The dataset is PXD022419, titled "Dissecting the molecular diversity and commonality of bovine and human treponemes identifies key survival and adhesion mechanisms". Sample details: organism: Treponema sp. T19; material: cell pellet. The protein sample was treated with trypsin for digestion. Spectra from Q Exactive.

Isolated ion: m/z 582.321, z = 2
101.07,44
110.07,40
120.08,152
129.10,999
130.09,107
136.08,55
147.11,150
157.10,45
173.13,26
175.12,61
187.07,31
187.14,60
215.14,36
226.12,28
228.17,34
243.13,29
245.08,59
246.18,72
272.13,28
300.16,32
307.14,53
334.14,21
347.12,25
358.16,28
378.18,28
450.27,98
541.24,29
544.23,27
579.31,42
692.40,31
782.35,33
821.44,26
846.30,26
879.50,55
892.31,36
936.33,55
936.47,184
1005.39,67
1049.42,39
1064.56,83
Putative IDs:
- VKDEIEGFVK (prob. 0.99)
Modifications: none
Formula: C53H86N12O17
Bond coverage: 8 of 9
From protein: Uncharacterized protein (HMPREF9195_00429, A0AA87NTM1)
Position in protein: 42-51
Observed mass: 1162.627 Da
Order not fixed by the main ion series: G7-F8
Peak annotations: 147.11 is y1 | 246.18 is y2 | 450.27 is y4 | 579.31 is y5 | 692.40 is y6 | 821.44 is y7 | 936.47 is y8 | 1064.56 is y9 | 228.17 is b2 | 129.10 is y1-H2O | 130.09 is y1-NH3 | 300.16 is int(IEG) | 334.14 is int(EGF) | 358.16 is int(DEI) | 120.08 is immonium F